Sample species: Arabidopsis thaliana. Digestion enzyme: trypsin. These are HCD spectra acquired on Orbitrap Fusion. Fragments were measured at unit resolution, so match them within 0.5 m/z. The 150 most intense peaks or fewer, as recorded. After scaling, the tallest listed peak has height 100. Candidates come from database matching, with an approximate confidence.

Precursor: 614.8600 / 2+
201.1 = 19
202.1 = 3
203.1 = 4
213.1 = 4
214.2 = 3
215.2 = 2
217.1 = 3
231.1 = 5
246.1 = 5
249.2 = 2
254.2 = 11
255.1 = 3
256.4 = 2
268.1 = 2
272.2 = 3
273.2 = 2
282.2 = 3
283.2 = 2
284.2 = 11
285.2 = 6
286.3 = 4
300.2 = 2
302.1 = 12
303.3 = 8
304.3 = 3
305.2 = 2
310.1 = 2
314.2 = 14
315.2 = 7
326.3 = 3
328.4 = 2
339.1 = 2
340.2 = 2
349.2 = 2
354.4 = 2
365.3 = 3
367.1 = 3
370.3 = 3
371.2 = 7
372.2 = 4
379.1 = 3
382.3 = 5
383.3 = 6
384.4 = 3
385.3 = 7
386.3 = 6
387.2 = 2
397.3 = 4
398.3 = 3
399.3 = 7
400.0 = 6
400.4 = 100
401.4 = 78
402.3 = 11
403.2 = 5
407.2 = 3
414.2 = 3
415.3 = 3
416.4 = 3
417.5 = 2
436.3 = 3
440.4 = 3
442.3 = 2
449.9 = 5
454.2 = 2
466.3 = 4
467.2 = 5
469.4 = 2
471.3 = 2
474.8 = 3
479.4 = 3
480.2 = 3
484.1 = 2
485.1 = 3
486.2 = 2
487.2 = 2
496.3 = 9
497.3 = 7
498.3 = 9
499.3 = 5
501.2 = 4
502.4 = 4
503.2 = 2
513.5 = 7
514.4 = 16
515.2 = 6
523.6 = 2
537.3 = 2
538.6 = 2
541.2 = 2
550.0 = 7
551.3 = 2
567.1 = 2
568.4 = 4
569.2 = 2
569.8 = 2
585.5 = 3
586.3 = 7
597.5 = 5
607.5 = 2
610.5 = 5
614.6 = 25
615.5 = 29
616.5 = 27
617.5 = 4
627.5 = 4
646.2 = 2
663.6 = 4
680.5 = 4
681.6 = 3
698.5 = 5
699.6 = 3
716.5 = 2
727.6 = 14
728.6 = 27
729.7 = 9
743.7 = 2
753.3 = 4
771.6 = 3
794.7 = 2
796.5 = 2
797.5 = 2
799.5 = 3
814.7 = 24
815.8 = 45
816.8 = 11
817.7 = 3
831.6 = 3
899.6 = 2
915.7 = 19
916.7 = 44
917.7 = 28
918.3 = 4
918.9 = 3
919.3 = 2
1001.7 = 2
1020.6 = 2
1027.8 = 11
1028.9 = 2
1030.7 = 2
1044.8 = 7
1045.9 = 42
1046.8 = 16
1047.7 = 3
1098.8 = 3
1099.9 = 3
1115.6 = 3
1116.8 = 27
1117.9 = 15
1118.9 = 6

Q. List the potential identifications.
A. IAETSLTIPGVK, 99%

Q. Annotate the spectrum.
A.
  314.2 b_3
  400.4 y_4
  502.4 b_5
  513.5 y_5
  698.5 b_7-18
  716.5 b_7
  727.6 y_7
  814.7 y_8
  915.7 y_9
  1027.8 y_10-17
  1028.9 y_10-17 isotope
  1044.8 y_10

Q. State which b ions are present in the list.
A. b3, b5 and b7.